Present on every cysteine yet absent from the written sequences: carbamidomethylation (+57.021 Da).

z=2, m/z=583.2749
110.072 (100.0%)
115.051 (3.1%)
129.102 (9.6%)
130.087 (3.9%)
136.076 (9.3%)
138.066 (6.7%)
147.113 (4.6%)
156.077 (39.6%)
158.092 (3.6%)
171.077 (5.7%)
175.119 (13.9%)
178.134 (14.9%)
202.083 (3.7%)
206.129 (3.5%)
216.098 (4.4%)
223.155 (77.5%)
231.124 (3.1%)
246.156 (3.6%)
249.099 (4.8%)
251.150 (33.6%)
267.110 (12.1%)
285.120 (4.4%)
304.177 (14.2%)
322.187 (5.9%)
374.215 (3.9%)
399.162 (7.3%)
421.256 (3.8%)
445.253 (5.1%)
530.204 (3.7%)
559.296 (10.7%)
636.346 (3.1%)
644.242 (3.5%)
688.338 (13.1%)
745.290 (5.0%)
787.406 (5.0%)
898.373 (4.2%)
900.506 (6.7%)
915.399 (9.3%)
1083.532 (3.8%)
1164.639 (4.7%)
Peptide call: HIAVTNMNEH
Assignment confidence: near certain, 99%
Formula: C48H76N16O16S
Calculated monoisotopic mass: 1164.5346 Da
Error: +0.6 ppm
Cleavages seen: 8 of 9
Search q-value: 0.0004
Measured neutral mass: 1164.535 Da
Termini: one end was not made by the enzyme
Assignments: immonium H = 110.072 | y1-H2O = 138.066 | y1 = 156.077 | internal TN = 216.098 | a2 = 223.155 | b2 = 251.150 | y2-H2O = 267.110 | y2 = 285.120 | b3-H2O = 304.177 | b3 = 322.187 | y3 = 399.162 | b4 = 421.256 | y4 = 530.204 | b6 = 636.346 | y5 = 644.242 | y6 = 745.290 | y8-NH3 = 898.373 | y8 = 915.399

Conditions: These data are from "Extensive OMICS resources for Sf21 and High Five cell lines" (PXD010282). Species listed for the study: Spodoptera frugiperda and Trichoplusia ni. Sample details: strain: Sf21; material: cells; extract: tryptic peptides, high pH reversed-phase prefractionated; method: MaxQuant Andromeda peak list, HCD FTMS. The protease here was trypsin. Charge deconvolution was applied to those fragments whose charge was readable.